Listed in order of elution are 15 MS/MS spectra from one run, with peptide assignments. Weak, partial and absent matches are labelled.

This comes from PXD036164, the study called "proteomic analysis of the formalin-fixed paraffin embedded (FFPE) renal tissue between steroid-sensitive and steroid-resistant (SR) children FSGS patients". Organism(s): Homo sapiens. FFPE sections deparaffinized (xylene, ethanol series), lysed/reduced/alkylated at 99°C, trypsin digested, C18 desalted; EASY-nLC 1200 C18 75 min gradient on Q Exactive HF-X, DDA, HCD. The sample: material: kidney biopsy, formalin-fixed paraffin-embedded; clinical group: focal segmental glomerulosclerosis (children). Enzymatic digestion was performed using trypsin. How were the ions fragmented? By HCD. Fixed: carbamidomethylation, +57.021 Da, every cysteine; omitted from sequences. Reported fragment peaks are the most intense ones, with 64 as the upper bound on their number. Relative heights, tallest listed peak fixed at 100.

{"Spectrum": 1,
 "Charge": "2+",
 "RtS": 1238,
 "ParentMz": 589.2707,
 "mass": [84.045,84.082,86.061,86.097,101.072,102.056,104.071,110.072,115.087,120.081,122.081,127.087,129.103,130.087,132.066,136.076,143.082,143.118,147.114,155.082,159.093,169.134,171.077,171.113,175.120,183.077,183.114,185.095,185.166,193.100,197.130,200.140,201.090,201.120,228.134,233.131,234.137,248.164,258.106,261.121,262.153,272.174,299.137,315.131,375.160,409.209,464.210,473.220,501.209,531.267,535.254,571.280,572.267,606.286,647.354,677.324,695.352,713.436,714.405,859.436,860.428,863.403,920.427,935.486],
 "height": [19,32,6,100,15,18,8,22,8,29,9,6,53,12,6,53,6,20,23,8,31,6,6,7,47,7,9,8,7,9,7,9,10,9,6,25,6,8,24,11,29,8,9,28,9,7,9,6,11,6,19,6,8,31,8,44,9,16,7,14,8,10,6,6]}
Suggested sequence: (+27.99)-TAGGWAAASDSR
Probability: 0.90
Backbone bonds with an ion: 9 of 11 | Neutral mass: 1176.527 Da
Peaks accounted for: 175.12 (y1); 677.32 (y7); 606.29 (y6); 159.09 (W immonium); 262.15 (y2); 315.13 (b4); 258.11 (b3); 535.25 (y5); 102.06 (a1); 501.21 (b5); 863.40 (y8); 201.09 (b2); 464.21 (y4); 183.08 (b2-H2O); 920.43 (y9); 473.22 (a5)

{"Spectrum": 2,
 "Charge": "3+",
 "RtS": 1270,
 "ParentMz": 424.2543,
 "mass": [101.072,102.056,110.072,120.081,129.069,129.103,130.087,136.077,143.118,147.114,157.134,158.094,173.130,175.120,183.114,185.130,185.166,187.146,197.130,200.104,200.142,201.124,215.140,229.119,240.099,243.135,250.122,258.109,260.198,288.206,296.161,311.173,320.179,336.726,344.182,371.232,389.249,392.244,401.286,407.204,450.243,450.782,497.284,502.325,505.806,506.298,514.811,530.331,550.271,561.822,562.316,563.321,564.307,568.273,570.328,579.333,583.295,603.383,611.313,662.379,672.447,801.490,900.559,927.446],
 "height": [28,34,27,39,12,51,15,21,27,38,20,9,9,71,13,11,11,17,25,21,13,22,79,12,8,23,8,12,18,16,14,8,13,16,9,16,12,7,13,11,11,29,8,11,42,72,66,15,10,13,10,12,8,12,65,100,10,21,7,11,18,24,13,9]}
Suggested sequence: LEQVEK(+14.02)ELLR
Probability: 0.90
Backbone bonds with an ion: 9 of 9 | From protein: ATP synthase peripheral stalk subunit OSCP, mitochondrial (ATP5PO, P48047) | Neutral mass: 1269.741 Da
Peaks accounted for: 579.33 (y9++); 215.14 (a2); 506.30 (y8-NH3++); 175.12 (y1); 514.81 (y8++); 570.33 (y9-H2O++); 505.81 (y8-H2O++); 102.06 (E immonium); 450.78 (y7++); 101.07 (Q immonium); 801.49 (y6); 243.14 (b2); 201.12 (int VE-CO); 672.45 (y5); 371.23 (int VEK(+14.02)); 336.73 (y5++); 288.21 (y2); 530.33 (y4); 401.29 (y3); 900.56 (y7); 229.12 (int VE); 258.11 (int EQ); 158.09 (y1-NH3); 240.10 (int EQ-H2O); 392.24 (y6-H2O++)

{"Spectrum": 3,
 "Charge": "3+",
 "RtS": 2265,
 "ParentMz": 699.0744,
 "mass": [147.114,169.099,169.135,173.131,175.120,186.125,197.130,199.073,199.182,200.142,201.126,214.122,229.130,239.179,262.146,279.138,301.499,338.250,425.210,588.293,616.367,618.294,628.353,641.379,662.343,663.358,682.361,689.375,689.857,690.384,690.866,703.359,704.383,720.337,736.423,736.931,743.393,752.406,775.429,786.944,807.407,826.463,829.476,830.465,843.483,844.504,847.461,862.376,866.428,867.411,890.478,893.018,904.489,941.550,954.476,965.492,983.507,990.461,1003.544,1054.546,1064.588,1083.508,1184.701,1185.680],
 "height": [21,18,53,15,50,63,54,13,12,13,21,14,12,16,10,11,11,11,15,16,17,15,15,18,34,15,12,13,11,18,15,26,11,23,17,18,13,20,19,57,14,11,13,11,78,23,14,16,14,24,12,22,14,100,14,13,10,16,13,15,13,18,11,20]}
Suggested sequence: NVPVITGSK(+14.02)DLQNVNITLR
Probability: 0.80
Neutral mass: 2094.201 Da
Peaks accounted for: 941.55 (y17++); 843.48 (y15++); 186.13 (a2); 786.94 (y14++); 175.12 (y1); 893.02 (y16++); 1185.68 (y10); 736.93 (y13++ M+1); 736.42 (y13++); 616.37 (y5); 690.87 (b13++); 214.12 (b2); 904.49 (b17++); 829.48 (y7); 682.36 (b13-NH3++)

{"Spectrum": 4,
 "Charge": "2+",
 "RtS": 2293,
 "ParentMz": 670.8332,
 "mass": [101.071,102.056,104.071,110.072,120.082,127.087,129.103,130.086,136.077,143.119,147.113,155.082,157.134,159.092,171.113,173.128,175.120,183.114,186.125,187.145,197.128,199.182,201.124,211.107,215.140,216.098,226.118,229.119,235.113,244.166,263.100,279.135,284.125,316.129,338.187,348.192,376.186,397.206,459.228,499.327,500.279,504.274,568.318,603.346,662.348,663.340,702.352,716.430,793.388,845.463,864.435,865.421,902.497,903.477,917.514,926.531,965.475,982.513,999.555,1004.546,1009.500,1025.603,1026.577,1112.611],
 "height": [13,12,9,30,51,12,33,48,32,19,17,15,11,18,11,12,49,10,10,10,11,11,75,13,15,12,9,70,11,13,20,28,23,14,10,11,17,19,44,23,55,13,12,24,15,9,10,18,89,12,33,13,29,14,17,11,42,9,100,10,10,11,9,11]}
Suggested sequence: (+27.99)-SFLTAPQTEYR
Probability: 0.80
Other contenders: S(+27.99)FLTAPQTEYR 0.05
These differ only in where the modification sits.
From protein: UDP-glucuronosyltransferase 1A6 (UGT1A6, P19224) | Neutral mass: 1339.652 Da
Peaks accounted for (first sequence): 793.39 (y6); 120.08 (F immonium); 175.12 (y1); 459.23 (b4-H2O); 965.48 (y8); 864.44 (y7); 136.08 (Y immonium); 263.10 (b2); 376.19 (b3); 101.07 (Q immonium); 102.06 (E immonium); 235.11 (a2); 348.19 (a3); 338.19 (y2)

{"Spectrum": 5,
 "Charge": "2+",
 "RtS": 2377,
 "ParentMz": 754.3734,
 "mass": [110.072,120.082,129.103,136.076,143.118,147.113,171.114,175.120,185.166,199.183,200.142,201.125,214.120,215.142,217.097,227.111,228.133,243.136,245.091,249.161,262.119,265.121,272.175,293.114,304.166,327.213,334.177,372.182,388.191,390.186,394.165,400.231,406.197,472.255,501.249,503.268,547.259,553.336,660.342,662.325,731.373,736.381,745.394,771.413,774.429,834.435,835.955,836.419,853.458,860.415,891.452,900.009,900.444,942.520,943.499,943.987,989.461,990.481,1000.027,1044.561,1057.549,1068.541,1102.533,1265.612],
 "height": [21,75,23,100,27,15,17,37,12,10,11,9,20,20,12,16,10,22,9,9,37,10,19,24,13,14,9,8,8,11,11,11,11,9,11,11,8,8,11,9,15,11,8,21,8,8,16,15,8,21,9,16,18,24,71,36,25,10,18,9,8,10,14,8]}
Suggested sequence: ELYLEEALQN(+0.98)ER
Probability: 0.70
Other contenders: ELYLEEALQ(+0.98)NER 0.25
These differ only in where the modification sits.
From protein: Ethylmalonyl-CoA decarboxylase (ECHDC1, Q9NTX5) | Neutral mass: 1506.732 Da
Peaks accounted for (first sequence): 136.08 (Y immonium); 943.50 (b8-H2O); 175.12 (y1); 989.46 (y8); 243.14 (b2); 860.42 (y7); 215.14 (a2); 731.37 (y6); 1102.53 (y9); 304.17 (y2); 406.20 (b3); 660.34 (y5); 388.19 (b3-H2O); 372.18 (int LEE); 1265.61 (y10); 547.26 (y4)

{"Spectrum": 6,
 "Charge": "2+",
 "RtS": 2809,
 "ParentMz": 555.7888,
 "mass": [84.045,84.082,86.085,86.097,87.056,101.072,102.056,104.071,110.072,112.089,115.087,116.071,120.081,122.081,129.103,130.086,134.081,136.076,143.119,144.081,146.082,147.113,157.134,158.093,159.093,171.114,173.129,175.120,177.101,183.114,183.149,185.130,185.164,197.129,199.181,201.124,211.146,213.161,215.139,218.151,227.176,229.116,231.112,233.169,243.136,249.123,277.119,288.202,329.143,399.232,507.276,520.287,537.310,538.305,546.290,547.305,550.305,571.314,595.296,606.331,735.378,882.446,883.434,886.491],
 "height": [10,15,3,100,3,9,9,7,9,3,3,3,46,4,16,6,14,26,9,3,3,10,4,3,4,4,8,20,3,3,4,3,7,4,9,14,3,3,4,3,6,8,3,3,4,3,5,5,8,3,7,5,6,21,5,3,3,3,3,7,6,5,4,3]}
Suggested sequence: DLFQ(+0.98)VAFNR
Probability: 0.60
Neutral mass: 1109.563 Da
Peaks accounted for: 86.10 (L/I immonium); 120.08 (F immonium); 175.12 (y1); 201.12 (a2); 143.12 (int VA-CO); 229.12 (b2); 606.33 (y5); 507.28 (y4); 735.38 (y6); 882.45 (y7); 277.12 (int FQ(+0.98)); 171.11 (int VA); 87.06 (N immonium); 158.09 (y1-NH3); 249.12 (int FQ(+0.98)-CO)

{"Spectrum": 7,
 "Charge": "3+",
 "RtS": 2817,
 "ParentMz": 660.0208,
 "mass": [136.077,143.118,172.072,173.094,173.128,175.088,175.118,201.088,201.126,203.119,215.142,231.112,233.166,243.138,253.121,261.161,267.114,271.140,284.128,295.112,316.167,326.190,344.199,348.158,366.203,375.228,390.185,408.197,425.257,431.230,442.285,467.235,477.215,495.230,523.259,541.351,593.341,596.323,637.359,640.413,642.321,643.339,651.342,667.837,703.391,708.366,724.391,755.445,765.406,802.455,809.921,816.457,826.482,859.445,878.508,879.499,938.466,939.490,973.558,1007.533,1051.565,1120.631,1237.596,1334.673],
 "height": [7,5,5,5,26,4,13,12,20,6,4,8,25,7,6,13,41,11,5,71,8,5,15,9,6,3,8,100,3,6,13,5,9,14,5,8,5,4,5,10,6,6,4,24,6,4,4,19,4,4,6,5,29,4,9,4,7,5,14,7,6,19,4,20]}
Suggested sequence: LFVGNLPADITEDEFK(+14.02)R
Probability: 0.70
Other contenders: LFVGNLPADITEDE(+14.02)FKR 0.20
These differ only in where the modification sits.
From protein: Splicing factor, proline- and glutamine-rich (SFPQ, P23246) | Neutral mass: 1977.041 Da
Peaks accounted for (first sequence): 233.17 (a2); 667.84 (y11++); 1334.67 (y11); 261.16 (b2); 175.12 (y1); 938.47 (y7); 809.92 (y14++); 593.34 (y4); 859.45 (y15++); 724.39 (b7-NH3); 1237.60 (y10); 708.37 (y5)

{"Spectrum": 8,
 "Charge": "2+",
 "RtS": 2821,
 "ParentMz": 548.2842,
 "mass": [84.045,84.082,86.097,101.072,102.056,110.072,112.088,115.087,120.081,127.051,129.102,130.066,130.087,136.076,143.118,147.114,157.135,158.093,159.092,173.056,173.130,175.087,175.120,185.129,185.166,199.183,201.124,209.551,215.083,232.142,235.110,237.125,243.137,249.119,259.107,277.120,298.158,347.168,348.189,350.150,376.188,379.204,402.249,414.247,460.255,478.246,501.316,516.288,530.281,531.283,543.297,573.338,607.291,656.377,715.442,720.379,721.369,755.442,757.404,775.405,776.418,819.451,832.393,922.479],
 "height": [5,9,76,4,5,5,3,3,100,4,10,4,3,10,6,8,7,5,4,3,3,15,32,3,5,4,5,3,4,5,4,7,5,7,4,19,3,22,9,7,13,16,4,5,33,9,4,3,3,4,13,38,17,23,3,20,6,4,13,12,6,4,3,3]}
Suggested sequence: (+27.99)-TFVLEVM(+15.99)GR
Probability: 0.80
Neutral mass: 1094.554 Da
Peaks accounted for: 120.08 (F immonium); 86.10 (L/I immonium); 175.12 (y1); 656.38 (y6-CH4SO); 720.38 (y6); 277.12 (b2); 607.29 (y5); 376.19 (b3); 478.25 (y4); 348.19 (a3); 158.09 (y1-NH3); 232.14 (y2); 102.06 (a1); 243.14 (int LE); 414.25 (y4-CH4SO); 84.05 (E-H2O immonium); 755.44 (y7-CH4SO); 259.11 (b2-H2O); 819.45 (y7); 112.09 (R-NH3 immonium)

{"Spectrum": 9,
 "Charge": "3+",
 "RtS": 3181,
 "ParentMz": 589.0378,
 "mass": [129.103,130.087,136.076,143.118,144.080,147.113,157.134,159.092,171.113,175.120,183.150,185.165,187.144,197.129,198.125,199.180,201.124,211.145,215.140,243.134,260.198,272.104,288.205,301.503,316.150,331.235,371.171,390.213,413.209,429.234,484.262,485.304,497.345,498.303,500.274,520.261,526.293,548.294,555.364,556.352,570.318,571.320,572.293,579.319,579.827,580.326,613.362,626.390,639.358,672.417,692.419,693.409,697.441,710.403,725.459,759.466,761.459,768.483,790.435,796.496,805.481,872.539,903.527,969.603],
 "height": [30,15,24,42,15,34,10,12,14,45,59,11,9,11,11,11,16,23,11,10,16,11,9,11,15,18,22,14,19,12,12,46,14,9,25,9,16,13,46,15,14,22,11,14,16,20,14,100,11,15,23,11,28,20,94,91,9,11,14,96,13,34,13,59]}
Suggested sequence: VAAK(+14.02)LEVAPISDIIAIK
Probability: 0.85
Backbone bonds with an ion: 9 of 16 | From protein: Electron transfer flavoprotein subunit alpha, mitochondrial (ETFA, P13804) | Neutral mass: 1764.092 Da
Peaks accounted for: 626.39 (b6); 796.50 (b8); 725.46 (b7); 759.47 (y7); 969.60 (y9); 183.15 (int PI-CO); 485.30 (y9++); 143.12 (a2); 147.11 (y1); 129.10 (y1-H2O); 211.15 (int PI); 331.24 (y3); 260.20 (y2); 201.12 (int IS); 526.29 (int PISDI); 130.09 (y1-NH3); 316.15 (int ISD); 171.11 (b2); 497.35 (b5); 429.23 (int ISDI); 215.14 (int LE-CO); 243.13 (int LE)

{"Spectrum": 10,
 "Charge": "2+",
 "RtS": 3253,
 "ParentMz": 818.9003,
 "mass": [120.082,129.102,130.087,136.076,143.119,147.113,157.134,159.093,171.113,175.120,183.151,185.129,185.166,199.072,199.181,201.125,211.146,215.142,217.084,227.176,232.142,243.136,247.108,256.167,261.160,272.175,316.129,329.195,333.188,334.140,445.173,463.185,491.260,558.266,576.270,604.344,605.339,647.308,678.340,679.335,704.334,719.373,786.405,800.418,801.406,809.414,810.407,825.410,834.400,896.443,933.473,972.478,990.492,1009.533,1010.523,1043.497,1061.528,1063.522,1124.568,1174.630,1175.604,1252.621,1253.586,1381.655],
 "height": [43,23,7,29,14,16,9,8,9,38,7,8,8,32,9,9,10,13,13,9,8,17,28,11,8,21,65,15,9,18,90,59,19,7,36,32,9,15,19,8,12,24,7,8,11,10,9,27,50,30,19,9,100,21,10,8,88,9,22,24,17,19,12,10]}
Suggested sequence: (+27.99)-FASEIAGVDDLGTTGR
Probability: 0.90
Backbone bonds with an ion: 13 of 15 | From protein: NADH-ubiquinone oxidoreductase 75 kDa subunit, mitochondrial (NDUFS1, P28331) | Neutral mass: 1635.786 Da
Peaks accounted for: 990.49 (y10); 445.17 (b4-H2O); 1061.53 (y11); 316.13 (b3-H2O); 463.19 (b4); 834.40 (y8); 120.08 (F immonium); 175.12 (y1); 576.27 (b5); 199.07 (int SE-H2O); 604.34 (y6); 247.11 (b2); 719.37 (y7); 933.47 (y9); 491.26 (y5); 334.14 (b3); 243.14 (int EI); 647.31 (b6); 143.12 (int LG-CO); 217.08 (int SE); 215.14 (int EI-CO); 704.33 (b7); 333.19 (y3); 972.48 (y10-H2O); 171.11 (int LG); 157.13 (int IA-CO); 185.13 (int IA); 232.14 (y2)

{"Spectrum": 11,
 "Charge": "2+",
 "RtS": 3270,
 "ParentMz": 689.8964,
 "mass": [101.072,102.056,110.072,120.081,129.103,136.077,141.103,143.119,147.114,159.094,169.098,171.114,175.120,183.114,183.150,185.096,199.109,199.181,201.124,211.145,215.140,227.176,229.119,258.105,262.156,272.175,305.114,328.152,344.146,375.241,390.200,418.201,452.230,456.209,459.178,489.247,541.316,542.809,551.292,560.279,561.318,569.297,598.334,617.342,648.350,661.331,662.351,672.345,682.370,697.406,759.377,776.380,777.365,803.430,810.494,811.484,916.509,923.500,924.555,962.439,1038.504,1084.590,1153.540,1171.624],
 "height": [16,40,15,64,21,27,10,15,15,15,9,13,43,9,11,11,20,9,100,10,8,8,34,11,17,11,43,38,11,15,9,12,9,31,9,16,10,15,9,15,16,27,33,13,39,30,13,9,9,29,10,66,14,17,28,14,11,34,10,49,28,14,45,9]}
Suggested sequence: (+27.99)-GLEQLLVGGSHLK
Probability: 0.70
Neutral mass: 1377.778 Da
Peaks accounted for: 102.06 (E immonium); 328.15 (b3); 598.33 (y6); 456.21 (b4); 697.41 (y7); 810.49 (y8); 569.30 (b5); 129.10 (y1-H2O); 199.11 (b2); 101.07 (Q immonium); 147.11 (y1); 110.07 (H immonium); 171.11 (a2); 541.32 (y5); 551.29 (b5-H2O)

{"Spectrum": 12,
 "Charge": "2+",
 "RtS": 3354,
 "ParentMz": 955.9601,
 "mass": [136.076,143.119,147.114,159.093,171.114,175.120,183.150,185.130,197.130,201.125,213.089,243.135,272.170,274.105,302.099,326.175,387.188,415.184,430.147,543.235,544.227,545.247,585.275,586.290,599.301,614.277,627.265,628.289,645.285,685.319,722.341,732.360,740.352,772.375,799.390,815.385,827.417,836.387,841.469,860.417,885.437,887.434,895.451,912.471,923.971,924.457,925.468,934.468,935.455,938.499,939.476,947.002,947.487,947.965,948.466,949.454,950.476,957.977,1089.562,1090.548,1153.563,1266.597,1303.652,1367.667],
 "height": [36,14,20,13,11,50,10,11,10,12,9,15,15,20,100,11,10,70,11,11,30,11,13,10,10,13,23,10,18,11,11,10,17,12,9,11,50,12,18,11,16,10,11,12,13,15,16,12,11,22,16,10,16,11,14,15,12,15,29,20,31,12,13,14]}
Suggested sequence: (+27.99)-SDALETLGFLNHYQM(+15.99)K
Probability: 0.90
Backbone bonds with an ion: 11 of 15 | From protein: Heterogeneous nuclear ribonucleoprotein L (HNRNPL, P14866) | Neutral mass: 1909.906 Da
Peaks accounted for: 302.10 (b3); 415.18 (b4); 136.08 (Y immonium); 1153.56 (y9); 544.23 (b5); 1089.56 (y9-CH4SO); 627.27 (b6-H2O); 147.11 (y1); 274.11 (a3); 645.29 (b6); 740.35 (b7-H2O); 949.45 (y7); 1367.67 (y11); 585.28 (y4); 836.39 (y6); 772.38 (y6-CH4SO); 543.24 (int NHYQ); 722.34 (y5); 815.39 (b8); 387.19 (a4)

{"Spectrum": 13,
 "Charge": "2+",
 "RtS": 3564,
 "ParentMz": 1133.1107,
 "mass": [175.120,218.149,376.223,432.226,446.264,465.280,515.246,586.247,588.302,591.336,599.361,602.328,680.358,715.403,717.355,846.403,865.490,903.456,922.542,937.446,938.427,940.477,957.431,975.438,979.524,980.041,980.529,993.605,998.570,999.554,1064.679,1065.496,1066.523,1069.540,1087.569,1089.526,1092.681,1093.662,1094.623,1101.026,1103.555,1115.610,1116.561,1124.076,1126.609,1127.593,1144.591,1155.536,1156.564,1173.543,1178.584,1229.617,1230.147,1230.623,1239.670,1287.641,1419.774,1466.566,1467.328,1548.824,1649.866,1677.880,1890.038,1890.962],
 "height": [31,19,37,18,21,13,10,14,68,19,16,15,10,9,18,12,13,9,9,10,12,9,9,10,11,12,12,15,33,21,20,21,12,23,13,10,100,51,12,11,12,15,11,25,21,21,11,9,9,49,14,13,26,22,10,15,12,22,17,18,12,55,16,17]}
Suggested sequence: (+27.99)-TLSLRPLLAVPTEEEPDSAAK
Probability: 0.40
Neutral mass: 2264.207 Da
Peaks accounted for: 1092.68 (b10); 588.30 (y6); 1677.88 (b15); 1173.54 (y11); 376.22 (y4); 1124.08 (prec-H2O++); 218.15 (y2); 717.36 (y7); 1890.04 (b17); 599.36 (b5); 993.61 (b9); 846.40 (y8); 1649.87 (y16-NH3); 975.44 (y9); 903.46 (y17-NH3++); 1155.54 (y11-H2O); 957.43 (y9-H2O)

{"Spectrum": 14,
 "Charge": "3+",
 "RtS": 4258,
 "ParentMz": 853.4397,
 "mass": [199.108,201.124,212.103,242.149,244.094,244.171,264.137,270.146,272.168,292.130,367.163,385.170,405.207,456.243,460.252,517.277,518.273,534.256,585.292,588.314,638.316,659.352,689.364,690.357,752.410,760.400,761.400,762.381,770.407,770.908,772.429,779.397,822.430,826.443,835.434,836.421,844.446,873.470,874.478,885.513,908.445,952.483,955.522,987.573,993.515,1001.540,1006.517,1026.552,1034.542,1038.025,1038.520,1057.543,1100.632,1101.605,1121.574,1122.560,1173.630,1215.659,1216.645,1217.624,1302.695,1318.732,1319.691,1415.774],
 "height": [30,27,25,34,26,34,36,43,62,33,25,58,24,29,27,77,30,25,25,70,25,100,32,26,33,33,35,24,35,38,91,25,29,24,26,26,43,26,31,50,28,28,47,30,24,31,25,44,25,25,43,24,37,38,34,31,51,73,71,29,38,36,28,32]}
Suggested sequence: (+27.99)-LGADVTAVEFLGHVGGVGIDM(+15.99)EISK
Probability: 0.40
Neutral mass: 2557.297 Da
Peaks accounted for: 385.17 (b4); 270.15 (b3); 844.45 (y8-CH4SO); 1038.52 (y20++ M+1); 242.15 (a3); 199.11 (b2); 908.45 (y8); 367.16 (b4-H2O); 1038.03 (y20++); 585.29 (b6); 638.32 (b7-H2O)

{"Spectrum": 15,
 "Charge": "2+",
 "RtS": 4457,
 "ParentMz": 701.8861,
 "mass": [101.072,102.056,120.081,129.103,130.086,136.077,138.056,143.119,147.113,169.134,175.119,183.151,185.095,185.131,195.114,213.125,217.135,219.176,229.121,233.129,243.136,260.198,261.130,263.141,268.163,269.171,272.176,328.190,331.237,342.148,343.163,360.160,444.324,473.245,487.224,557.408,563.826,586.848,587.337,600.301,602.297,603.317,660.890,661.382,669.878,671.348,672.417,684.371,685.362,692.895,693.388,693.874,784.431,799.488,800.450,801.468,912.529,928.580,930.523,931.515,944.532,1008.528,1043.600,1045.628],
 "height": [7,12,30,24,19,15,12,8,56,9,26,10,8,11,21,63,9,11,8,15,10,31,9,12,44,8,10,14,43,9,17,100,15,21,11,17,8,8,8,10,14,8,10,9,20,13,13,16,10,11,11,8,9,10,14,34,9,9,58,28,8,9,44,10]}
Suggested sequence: (+27.99)-LAM(+15.99)LEEDLLALK
Probability: 0.85
Backbone bonds with an ion: 10 of 11 | From protein: 3-hydroxyisobutyryl-CoA hydrolase, mitochondrial (HIBCH, Q6NVY1) | Neutral mass: 1401.758 Da
Peaks accounted for: 360.16 (b3); 213.13 (b2); 930.52 (y8); 147.11 (y1); 1043.60 (y9); 331.24 (y3); 801.47 (y7); 260.20 (y2); 129.10 (y1-H2O); 473.25 (b4); 195.11 (b2-H2O); 669.88 (prec-CH4SO++); 130.09 (y1-NH3); 557.41 (y5); 444.32 (y4); 602.30 (b5); 672.42 (y6); 102.06 (E immonium); 185.13 (a2); 243.14 (int LE); 261.13 (int M(+15.99)L); 784.43 (y7-NH3); 1008.53 (b9-CH4SO); 342.15 (b3-H2O); 229.12 (int DL)